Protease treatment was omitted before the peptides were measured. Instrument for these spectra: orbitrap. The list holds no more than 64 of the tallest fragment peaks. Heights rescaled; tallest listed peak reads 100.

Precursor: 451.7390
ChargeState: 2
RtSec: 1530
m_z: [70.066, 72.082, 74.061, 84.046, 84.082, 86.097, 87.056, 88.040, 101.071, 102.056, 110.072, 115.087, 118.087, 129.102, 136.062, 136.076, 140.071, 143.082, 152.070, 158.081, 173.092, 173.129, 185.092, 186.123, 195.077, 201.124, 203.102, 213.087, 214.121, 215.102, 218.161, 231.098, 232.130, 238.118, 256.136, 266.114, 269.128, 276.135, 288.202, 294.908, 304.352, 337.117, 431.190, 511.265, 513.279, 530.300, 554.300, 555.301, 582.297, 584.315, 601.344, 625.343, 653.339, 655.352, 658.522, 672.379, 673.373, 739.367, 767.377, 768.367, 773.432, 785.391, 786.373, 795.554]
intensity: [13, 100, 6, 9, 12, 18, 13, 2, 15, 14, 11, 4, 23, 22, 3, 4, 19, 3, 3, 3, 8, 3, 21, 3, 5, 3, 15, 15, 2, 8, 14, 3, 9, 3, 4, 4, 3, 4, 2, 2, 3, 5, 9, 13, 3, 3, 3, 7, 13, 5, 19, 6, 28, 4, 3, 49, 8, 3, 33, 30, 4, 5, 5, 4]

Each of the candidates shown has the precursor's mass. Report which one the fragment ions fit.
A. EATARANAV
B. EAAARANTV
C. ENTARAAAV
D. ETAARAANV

Best fit: D

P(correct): 0.99
Peak assignments: 72.082 -> imm(V), 672.379 -> y7, 767.377 -> b8-H2O, 768.367 -> b8-NH3, 653.339 -> b7-H2O, 118.087 -> y1, 601.344 -> y6, 213.087 -> b2-H2O, 203.102 -> a2, 102.056 -> a1, 582.297 -> b6-H2O, 87.056 -> imm(N), 511.265 -> b5-H2O, 84.046 -> imm(E-H2O), 232.130 -> y2, 173.092 -> internal TA, 215.102 -> y2-NH3, 74.061 -> imm(T), 584.315 -> y6-NH3, 785.391 -> b8, 655.352 -> y7-NH3, 773.432 -> y8, 256.136 -> b5-H2O^2+, 115.087 -> internal AA-CO, 530.300 -> y5, 513.279 -> y5-NH3, 143.082 -> internal AA, 231.098 -> b2, 214.121 -> y2-H2O